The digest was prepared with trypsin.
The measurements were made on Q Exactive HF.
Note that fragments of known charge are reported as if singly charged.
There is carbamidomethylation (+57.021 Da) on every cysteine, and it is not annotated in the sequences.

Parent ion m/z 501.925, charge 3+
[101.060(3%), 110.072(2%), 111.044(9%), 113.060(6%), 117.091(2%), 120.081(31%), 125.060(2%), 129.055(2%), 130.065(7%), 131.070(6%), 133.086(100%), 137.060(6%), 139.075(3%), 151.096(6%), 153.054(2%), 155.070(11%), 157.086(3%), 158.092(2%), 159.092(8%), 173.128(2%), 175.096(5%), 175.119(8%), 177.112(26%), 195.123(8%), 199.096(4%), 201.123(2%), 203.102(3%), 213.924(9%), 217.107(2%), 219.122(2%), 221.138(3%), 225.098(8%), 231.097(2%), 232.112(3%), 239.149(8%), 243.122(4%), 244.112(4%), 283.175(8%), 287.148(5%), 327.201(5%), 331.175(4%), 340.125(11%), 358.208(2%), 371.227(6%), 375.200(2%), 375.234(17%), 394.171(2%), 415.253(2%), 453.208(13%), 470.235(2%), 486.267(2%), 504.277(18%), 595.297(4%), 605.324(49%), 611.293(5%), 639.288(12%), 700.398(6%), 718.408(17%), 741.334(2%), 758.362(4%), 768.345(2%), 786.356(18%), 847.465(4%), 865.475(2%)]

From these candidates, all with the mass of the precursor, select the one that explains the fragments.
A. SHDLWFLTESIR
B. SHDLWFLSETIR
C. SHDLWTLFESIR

SHDLWFLTESIR, option A.

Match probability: 99%
Labelled peaks: 110.072 (imm. H) | 120.081 (imm. F) | 158.092 (y1-NH3) | 159.092 (imm. W) | 173.128 (internal SI-CO) | 175.119 (y1) | 201.123 (internal SI) | 203.102 (internal TE-CO) | 225.098 (b2) | 231.097 (internal TE) | 340.125 (b3) | 358.208 (y3-NH3) | 375.234 (y3) | 453.208 (b4) | 486.267 (y4-H2O) | 504.277 (y4) | 605.324 (y5) | 611.293 (a5) | 639.288 (b5) | 700.398 (y6-H2O) | 718.408 (y6) | 758.362 (a6) | 768.345 (b6-H2O) | 786.356 (b6) | 847.465 (y7-H2O) | 865.475 (y7)